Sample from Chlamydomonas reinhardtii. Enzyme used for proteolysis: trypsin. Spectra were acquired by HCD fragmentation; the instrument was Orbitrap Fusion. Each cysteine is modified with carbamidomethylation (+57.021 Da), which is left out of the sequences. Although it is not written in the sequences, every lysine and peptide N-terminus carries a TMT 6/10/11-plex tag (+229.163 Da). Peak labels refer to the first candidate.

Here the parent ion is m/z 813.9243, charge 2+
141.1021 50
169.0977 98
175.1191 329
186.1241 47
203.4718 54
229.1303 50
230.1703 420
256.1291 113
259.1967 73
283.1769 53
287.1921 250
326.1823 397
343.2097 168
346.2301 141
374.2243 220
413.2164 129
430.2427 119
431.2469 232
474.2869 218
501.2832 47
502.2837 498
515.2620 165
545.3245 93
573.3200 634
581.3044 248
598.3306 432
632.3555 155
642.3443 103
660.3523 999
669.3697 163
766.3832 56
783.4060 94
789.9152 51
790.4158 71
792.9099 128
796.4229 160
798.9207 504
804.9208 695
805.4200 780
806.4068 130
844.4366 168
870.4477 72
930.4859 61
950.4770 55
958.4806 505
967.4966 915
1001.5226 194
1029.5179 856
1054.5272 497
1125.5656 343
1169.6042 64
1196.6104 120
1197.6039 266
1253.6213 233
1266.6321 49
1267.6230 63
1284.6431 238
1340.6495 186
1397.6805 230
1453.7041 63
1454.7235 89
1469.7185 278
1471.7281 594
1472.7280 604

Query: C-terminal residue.
R (arginine).

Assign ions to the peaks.
141.1021 internal AP-CO
169.0977 internal AP
175.1191 y(1)
229.1303 y(2)-NH3
230.1703 whole tag
256.1291 internal ASP
259.1967 a(1)
287.1921 b(1)
326.1823 y(3)-NH3
343.2097 y(3)
346.2301 a(2)
374.2243 b(2)
413.2164 y(4)-NH3
430.2427 y(4)
431.2469 b(3)
474.2869 a(4)
501.2832 y(5)
502.2837 b(4)
545.3245 a(5)
573.3200 b(5)
581.3044 y(6)-NH3
598.3306 y(6)
632.3555 a(6)
642.3443 b(6)-H2O
660.3523 b(6)
669.3697 y(7)
766.3832 y(8)-NH3
783.4060 y(8)
804.9208 precursor-H2O(2+)
805.4200 precursor-H2O(2+)+i
844.4366 b(8)
870.4477 y(9)
930.4859 a(9)
950.4770 y(10)-NH3
958.4806 b(9)
967.4966 y(10)
1001.5226 a(10)
1029.5179 b(10)
1054.5272 y(11)
1125.5656 y(12)
1196.6104 y(13)
1197.6039 b(12)
1253.6213 y(14)
1266.6321 b(13)-H2O
1267.6230 b(13)-NH3
1284.6431 b(13)
1340.6495 y(15)

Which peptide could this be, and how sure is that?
{"GSGAASPSNAPASPAR": "99%"}

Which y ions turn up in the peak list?
y1, y3, y4, y5, y6, y7, y8, y9, y10, y11, y12, y13, y14 and y15.

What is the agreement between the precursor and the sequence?
The mass error is +1.0 ppm, as the calculated m/z is 813.9235.